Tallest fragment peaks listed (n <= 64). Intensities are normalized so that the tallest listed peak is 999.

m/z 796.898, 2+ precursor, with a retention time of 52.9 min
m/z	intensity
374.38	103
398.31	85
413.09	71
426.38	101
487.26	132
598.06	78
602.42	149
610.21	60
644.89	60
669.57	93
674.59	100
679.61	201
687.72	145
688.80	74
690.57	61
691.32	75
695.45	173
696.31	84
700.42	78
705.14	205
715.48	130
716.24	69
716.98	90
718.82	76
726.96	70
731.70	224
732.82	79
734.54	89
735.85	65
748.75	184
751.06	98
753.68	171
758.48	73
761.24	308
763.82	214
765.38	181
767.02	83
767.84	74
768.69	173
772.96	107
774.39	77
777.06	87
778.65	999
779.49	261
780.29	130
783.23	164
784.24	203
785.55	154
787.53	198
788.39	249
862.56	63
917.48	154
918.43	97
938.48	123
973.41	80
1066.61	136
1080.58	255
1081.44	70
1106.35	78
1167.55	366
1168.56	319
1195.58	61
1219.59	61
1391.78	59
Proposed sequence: SPQISM[+31.9898]SDIDLNLK - strong, 90%
Formula: C66H113N17O26S
Calculated mass: 1591.7763 Da
Protein match: Neuroblast differentiation-associated protein AHNAK (AHNAK, Q09666)
Neutral mass: 1591.781 Da
Matched peaks: y3 374.38 | a4 398.31 | b4 426.38 | y4 487.26 | y5 602.42 | y12²⁺ 705.14 | y6 715.48 | y13²⁺ 753.68 | y8 917.48 | y8+i 918.43 | b9-H2O 973.41 | y9 1080.58 | y9+i 1081.44 | b10 1106.35 | y10 1167.55 | y10+i 1168.56 | b11 1219.59 | y12-NH3 1391.78

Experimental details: Proteins were subjected to digestion with trypsin. Fragmentation was carried out by CID, with Orbitrap Fusion Lumos as the instrument. Fragment m/z values are accurate only to about 0.5.